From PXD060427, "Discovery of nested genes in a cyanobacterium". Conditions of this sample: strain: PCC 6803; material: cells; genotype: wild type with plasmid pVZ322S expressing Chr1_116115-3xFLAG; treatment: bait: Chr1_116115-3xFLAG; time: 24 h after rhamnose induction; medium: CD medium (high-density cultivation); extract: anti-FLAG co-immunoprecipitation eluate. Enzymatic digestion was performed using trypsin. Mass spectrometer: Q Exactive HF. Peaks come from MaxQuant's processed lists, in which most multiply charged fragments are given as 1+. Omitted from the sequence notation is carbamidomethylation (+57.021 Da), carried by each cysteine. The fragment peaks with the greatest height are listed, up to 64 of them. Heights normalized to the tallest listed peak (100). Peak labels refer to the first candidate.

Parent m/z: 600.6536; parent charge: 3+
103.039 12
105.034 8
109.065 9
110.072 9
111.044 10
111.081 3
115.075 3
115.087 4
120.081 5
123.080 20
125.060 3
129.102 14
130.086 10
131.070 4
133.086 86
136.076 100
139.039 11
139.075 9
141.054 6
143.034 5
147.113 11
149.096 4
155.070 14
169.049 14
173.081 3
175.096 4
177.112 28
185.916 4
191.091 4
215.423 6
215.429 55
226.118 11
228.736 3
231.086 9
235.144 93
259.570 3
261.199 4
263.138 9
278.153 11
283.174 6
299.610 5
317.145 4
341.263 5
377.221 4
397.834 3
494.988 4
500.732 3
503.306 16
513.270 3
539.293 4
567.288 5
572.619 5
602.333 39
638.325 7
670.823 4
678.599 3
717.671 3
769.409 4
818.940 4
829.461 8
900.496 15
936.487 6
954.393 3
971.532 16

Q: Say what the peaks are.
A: [(147.113, "y1"), (278.153, "y2"), (377.221, "y3"), (602.333, "y5"), (829.461, "y8"), (900.496, "y9"), (971.532, "y10"), (769.409, "y15 2+"), (818.940, "y16 2+"), (263.138, "b2"), (129.102, "y1-H2O"), (130.086, "y1-NH3"), (235.144, "a2"), (226.118, "int(PQ)"), (317.145, "int(TTN)"), (110.072, "immonium H"), (136.076, "immonium Y")]

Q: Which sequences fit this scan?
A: YVTTNLHAAGGIPQVMK
Confidence in the match: very strong, 99%